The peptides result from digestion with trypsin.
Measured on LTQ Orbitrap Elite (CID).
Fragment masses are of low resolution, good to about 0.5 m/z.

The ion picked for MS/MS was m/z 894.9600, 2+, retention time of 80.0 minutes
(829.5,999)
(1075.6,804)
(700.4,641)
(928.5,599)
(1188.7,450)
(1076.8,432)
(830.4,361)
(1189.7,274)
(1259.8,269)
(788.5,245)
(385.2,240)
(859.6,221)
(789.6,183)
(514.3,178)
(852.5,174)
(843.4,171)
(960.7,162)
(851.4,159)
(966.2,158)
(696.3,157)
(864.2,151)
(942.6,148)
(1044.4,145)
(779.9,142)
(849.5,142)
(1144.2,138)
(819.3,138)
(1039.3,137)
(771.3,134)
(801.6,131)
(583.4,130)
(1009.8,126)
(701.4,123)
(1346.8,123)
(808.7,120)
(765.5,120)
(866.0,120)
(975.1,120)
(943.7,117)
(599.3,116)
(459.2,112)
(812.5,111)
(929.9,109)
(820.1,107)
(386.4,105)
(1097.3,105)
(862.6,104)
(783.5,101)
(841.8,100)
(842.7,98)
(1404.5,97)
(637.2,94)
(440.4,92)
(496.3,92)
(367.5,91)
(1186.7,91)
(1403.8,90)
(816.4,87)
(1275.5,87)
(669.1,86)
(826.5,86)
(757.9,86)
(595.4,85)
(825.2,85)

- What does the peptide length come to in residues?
  17 amino acid residues.

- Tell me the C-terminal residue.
  R (arginine).

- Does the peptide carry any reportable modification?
  No, there is none to report.

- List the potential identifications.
  LGSQGSALFVEGEEPIR
Reliability: 99%

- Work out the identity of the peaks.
  829.5 y7, 1075.6 y9, 700.4 y6, 928.5 y8, 1188.7 y10, 830.4 y7 M+1, 1189.7 y10 M+1, 1259.8 y11, 385.2 y3, 514.3 y4, 843.4 b9-H2O, 960.7 b10, 696.3 b8-H2O, 942.6 b10-H2O, 583.4 b7-H2O, 701.4 y6 M+1, 1346.8 y12, 496.3 y4-H2O, 1403.8 y13, 1275.5 b13

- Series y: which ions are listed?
  y3, y4, y6, y7, y8, y9, y10, y11, y12 and y13.

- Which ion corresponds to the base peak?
  At m/z 829.5: y7, corresponding to the last 7 residues (EGEEPIR), charge 1+.

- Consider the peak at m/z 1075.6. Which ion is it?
  m/z 1075.6 is labelled y9, which refers to the last 9 residues (FVEGEEPIR), charge 1+.

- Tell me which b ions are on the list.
  b10 and b13.